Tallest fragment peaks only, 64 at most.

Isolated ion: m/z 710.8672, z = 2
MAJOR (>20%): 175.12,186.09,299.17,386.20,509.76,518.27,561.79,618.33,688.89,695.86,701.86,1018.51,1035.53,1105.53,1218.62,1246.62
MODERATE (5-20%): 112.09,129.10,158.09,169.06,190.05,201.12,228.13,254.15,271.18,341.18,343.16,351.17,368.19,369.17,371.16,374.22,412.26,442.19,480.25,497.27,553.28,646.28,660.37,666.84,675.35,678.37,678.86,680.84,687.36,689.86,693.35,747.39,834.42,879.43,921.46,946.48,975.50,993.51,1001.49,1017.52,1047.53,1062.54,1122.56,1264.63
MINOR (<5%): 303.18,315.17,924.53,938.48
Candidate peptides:
  ANLSPSSSFRAQR (very high)
Chemical formula: C59H97N21O20 | Share of listed intensity explained: 74% | Observed mass: 1419.720 Da
Peak annotations: 112.09 [immonium R-NH3], 158.09 [a2+], 169.06 [b2-NH3+], 175.12 [y1+], 186.09 [b2+], 201.12 [int. LS], 228.13 [int. NL], 271.18 [a3+], 299.17 [b3+], 303.18 [y2+], 315.17 [int. NLS], 368.19 [b4-H2O+], 369.17 [b4-NH3+], 374.22 [y3+], 386.20 [b4+], 509.76 [y9-NH3++], 518.27 [y9++], 553.28 [y10-NH3++], 561.79 [y10++], 618.33 [y11++], 660.37 [y5-NH3+], 666.84 [y12-NH3++], 675.35 [y12++], 701.86 [p-H2O++], 747.39 [y6-NH3+], 834.42 [y7-NH3+], 921.46 [y8-NH3+], 938.48 [y8+], 1017.52 [y9-H2O+], 1018.51 [y9-NH3+], 1035.53 [y9+], 1047.53 [b10+], 1105.53 [y10-NH3+], 1122.56 [y10+], 1218.62 [y11-NH3+], 1246.62 [b12+]

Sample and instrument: Experimental condition: run type: standard. Peptide fragmentation: HCD. Source: synthetic peptides.